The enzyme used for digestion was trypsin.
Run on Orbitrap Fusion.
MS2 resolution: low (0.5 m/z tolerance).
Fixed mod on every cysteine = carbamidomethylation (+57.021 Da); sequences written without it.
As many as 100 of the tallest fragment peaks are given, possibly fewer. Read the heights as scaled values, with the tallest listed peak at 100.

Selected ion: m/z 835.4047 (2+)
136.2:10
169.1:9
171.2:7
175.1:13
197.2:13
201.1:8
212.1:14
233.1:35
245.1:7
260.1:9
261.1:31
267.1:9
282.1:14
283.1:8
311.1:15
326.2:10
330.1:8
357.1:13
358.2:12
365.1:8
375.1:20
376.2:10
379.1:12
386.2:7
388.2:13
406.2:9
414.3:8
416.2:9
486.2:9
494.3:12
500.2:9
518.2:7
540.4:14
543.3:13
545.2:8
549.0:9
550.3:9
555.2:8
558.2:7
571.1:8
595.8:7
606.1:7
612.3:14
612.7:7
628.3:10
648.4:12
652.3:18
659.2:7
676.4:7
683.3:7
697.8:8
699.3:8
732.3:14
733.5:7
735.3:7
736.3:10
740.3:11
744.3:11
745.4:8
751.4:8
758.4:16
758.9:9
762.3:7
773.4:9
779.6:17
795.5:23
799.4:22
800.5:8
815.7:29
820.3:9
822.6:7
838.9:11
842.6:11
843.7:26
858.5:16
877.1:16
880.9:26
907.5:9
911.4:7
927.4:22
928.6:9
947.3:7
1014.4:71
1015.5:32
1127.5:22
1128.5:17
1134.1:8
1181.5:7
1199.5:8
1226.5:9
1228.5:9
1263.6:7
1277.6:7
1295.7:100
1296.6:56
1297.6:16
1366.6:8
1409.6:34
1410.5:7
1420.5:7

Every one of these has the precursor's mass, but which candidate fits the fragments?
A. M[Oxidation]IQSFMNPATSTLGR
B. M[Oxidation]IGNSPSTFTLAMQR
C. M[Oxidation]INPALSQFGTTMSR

M[Oxidation]INPALSQFGTTMSR, listed as C.

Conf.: 0.99
Ions assigned: 1295.7 is y12; 1014.4 is y9; 1296.6 is y12 isotope; 233.1 is a2; 1409.6 is y13; 1015.5 is y9 isotope; 261.1 is b2; 799.4 is y7; 927.4 is y8; 1127.5 is y10; 375.1 is b3; 652.3 is y6; 1128.5 is y10 isotope; 175.1 is y1; 357.1 is b3-H2O; 543.3 is b5; 494.3 is y4; 648.4 is y12^2; 628.3 is a6; 928.6 is y8 isotope; 800.5 is y7 isotope; 245.1 is y2-NH3; 1410.5 is y13 isotope; 1181.5 is y11-NH3